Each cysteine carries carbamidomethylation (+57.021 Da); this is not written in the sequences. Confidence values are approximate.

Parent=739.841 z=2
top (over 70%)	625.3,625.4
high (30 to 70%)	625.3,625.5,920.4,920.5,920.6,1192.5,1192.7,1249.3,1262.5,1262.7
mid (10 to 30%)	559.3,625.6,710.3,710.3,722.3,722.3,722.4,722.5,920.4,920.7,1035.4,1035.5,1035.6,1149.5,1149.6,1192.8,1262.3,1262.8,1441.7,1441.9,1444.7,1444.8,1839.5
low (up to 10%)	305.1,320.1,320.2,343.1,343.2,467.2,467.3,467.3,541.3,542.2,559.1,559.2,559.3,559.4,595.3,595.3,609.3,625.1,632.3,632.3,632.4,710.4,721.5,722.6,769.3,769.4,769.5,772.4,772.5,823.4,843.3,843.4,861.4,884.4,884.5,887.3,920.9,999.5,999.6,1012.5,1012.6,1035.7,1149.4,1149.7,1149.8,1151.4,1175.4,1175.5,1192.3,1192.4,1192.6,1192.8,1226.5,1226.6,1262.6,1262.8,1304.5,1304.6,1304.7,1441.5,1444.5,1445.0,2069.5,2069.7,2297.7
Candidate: SELNDPIDQYER - very likely
Chemical formula: C62H95N17O25
Share of listed intensity explained: 13%
Bond coverage: 10 of 11
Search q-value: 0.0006
Measured neutral mass: 1477.667 Da
Termini: one end was not made by the enzyme
Peaks accounted for: 467.3 (y3+), 541.3 (b5-H2O+), 559.3 (b5+), 595.3 (y4+), 710.3 (y5+), 769.4 (b7+), 823.4 (y6+), 884.4 (b8+), 920.5 (y7+), 1012.6 (b9+), 1035.5 (y8+), 1149.5 (y9+), 1175.5 (b10+), 1262.7 (y10+), 1304.6 (b11+)

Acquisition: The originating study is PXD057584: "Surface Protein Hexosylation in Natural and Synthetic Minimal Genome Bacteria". Species listed for the study: Mycoplasmoides genitalium G37 and Mycoplasma mycoides subsp. capri str. GM12. Proteins were proteolysed with trypsin. What were the spectra measured on? LTQ Orbitrap Velos Pro. Fragment tolerance: 0.5 m/z.